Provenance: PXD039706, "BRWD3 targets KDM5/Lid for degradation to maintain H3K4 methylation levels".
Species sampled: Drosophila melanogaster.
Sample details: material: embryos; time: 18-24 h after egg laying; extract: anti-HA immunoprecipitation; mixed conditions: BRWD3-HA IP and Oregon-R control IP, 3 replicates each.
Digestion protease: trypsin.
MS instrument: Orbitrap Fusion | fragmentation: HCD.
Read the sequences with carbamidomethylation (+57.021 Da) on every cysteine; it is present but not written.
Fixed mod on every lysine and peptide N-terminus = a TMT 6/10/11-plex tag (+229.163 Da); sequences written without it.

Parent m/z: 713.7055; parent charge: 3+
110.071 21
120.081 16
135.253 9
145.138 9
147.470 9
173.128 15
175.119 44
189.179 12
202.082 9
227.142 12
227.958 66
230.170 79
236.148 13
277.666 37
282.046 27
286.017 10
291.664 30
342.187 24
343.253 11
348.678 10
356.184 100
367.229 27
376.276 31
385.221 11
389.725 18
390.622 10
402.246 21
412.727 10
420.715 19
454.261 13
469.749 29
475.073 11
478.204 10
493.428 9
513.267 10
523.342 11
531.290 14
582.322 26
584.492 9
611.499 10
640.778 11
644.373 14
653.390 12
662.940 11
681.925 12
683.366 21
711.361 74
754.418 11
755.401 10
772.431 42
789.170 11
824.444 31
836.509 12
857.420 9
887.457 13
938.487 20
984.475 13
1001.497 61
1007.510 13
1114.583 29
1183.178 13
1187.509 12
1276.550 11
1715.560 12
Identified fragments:
110.071: imm H
175.119: y1
202.082: internal NS
230.170: cleaved tag
291.664: b3++
356.184: b4++
367.229: b1
385.221: y3-NH3
402.246: y3
412.727: b5++
454.261: b2
469.749: b6++
513.267: b7++
531.290: y4
582.322: b3
644.373: y5
683.366: a4
711.361: b4
754.418: y6-H2O
755.401: y6-NH3
772.431: y6
824.444: b5
887.457: y7
938.487: b6
984.475: y8-NH3
1001.497: y8
1007.510: b7-H2O
1114.583: y9
Best candidate: HSQELNSINDQLENLR
How sure: confident
Mods: only the fixed ones
Molecular formula: C86[13C]4H148N27[15N]O32
Precursor mass error: +1.3 ppm
Matched intensity: 59%
Cleavages seen: 14 of 15
Measured neutral mass: 2138.095 Da
Residues whose order the peaks leave open: N14-L15